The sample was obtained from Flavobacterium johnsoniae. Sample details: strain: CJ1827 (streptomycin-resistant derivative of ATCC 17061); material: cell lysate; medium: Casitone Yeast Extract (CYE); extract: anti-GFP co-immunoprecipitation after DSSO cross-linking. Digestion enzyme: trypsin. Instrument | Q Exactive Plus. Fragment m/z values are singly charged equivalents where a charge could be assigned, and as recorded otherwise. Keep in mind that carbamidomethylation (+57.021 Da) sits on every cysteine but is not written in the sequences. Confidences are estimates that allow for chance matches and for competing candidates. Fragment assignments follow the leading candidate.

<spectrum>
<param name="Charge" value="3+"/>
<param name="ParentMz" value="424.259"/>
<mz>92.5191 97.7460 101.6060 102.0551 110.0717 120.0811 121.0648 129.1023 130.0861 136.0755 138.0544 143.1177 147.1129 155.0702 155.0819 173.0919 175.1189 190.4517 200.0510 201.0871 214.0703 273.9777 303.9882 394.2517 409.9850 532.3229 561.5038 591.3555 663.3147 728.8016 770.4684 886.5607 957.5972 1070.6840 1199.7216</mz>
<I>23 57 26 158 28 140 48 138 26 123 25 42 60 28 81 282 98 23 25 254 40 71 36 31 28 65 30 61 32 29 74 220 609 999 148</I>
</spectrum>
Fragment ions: y1 +R (175.12) | y4 +PLF (532.32) | y6 2+ +VR (394.25) | y7 +V (886.56) | y8 +A (957.60) | y9 +L (1070.68) | y10 +E (1199.72) | b2 +AE (201.09) | y6-NH3 (770.47) | y10-H2O 2+ (591.36) | a2 (173.09) | immonium E (102.06) | immonium F (120.08)
Peptide matches:
1. AELAVVRPLFR 99%
Monoisotopic mass: 1269.7557 Da
Backbone bonds with an ion: 7 of 10
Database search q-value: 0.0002
Source protein: NTE family protein (SAMN05444388_10988, A0A1M5S1J3)
Location: 616-626
Protein's organism: Flavobacterium johnsoniae